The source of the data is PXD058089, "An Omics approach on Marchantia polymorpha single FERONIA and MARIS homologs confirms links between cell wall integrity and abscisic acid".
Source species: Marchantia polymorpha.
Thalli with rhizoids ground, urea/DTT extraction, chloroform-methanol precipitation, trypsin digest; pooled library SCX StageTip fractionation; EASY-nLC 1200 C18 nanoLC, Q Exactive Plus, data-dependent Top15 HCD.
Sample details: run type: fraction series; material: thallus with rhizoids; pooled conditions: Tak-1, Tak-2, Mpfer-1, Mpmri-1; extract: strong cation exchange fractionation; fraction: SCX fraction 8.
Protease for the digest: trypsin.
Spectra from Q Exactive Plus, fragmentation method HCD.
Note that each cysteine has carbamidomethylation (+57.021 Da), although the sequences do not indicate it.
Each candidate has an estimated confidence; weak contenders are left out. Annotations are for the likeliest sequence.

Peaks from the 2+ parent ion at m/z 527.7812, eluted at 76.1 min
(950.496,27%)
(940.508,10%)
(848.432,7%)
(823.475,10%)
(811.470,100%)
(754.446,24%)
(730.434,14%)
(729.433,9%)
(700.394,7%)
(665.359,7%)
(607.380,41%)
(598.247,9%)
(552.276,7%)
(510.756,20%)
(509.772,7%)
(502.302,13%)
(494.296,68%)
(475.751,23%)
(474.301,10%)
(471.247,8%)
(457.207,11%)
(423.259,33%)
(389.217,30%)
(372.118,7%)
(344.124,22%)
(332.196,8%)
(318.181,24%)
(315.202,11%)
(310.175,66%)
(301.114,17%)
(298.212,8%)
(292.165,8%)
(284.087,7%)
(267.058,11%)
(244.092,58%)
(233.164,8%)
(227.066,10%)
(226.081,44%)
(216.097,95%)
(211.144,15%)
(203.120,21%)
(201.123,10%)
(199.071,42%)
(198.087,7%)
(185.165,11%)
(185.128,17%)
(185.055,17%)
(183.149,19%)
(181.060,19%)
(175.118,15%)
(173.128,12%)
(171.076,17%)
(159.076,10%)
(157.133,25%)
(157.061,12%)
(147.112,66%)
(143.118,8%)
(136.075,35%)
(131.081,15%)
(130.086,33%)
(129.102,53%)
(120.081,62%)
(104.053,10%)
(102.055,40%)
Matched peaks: y1 = 147.112, y2 = 310.175, y3 = 423.259, y4 = 494.296, y5 = 607.380, y6 = 754.446, y7 = 811.470, y8 = 940.508, b2 = 244.092, b3 = 301.114, y1-H2O = 129.102, y1-NH3 = 130.086, y2-H2O = 292.165, b2-H2O = 226.081, b2-NH3 = 227.066, b3-NH3 = 284.087, a2 = 216.097, internal-LA-CO = 157.133, internal-LA = 185.128, internal-LAL = 298.212, internal-GFL = 318.181, internal-FLA = 332.196, internal-GFLA = 389.217, imm. E = 102.055, imm. F = 120.081, imm. Y = 136.075
Interpretation: NEGFLALYK
Conf.: 99%
Competing matches: nothing close
Mods: none
Theoretical neutral mass: 1053.5495 Da
Intensity explained: 66%
Source protein: Mitochondrial adenine nucleotide transporter ADNT1 (AXG93_4009s1150, A0A176W406)
Protein positions: 634-642
Precursor neutral mass: 1053.548 Da
Order taken from the database: none